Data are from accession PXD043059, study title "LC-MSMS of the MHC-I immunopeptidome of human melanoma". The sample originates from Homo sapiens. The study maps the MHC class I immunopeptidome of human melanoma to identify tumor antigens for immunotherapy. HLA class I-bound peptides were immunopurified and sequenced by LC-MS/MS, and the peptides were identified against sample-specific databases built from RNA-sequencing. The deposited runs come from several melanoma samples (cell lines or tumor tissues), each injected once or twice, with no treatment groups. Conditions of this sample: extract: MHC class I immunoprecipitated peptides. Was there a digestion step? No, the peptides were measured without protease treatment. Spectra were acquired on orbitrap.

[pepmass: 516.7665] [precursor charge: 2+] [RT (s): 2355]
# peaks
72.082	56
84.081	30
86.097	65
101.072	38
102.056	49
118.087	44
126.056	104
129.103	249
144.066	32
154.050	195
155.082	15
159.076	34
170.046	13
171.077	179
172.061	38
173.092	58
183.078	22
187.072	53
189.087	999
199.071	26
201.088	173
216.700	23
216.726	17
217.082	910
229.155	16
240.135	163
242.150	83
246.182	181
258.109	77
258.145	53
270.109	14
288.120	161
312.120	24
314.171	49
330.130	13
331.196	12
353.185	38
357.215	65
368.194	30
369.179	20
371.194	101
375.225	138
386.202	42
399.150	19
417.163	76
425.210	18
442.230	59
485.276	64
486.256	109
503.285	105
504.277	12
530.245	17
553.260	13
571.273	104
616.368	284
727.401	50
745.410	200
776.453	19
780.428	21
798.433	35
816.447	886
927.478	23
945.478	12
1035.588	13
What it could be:
1. SEAELQEKV, probability 0.99
Backbone bonds with an ion: 7 of 8
Taxon: Homo sapiens
Precursor neutral mass: 1031.518 Da
Stretches of unproven order: S1-E2
Explained peaks: 118.09 = y1; 246.18 = y2; 375.23 = y3; 503.29 = y4; 616.37 = y5; 745.41 = y6; 816.45 = y7; 217.08 = b2; 288.12 = b3; 417.16 = b4; 530.25 = b5; 229.16 = y2-NH3; 357.22 = y3-H2O; 485.28 = y4-H2O; 486.26 = y4-NH3; 727.40 = y6-H2O; 798.43 = y7-H2O; 927.48 = y8-H2O; 199.07 = b2-H2O; 270.11 = b3-H2O; 399.15 = b4-H2O; 189.09 = a2; 173.09 = int. EA-CO; 183.08 = int. EA-H2O; 201.09 = int. EA; 240.14 = int. EK-H2O; 242.15 = int. LQ; 258.11 = int. QE; 258.15 = int. EK; 312.12 = int. EAE-H2O; 314.17 = int. AEL; 330.13 = int. EAE; 353.19 = int. ELQ-H2O; 368.19 = int. QEK-H2O; 371.19 = int. ELQ; 386.20 = int. QEK; 442.23 = int. AELQ; 72.08 = immonium V; 84.08 = immonium K-NH3; 86.10 = immonium L/I; 101.07 = immonium Q; 102.06 = immonium E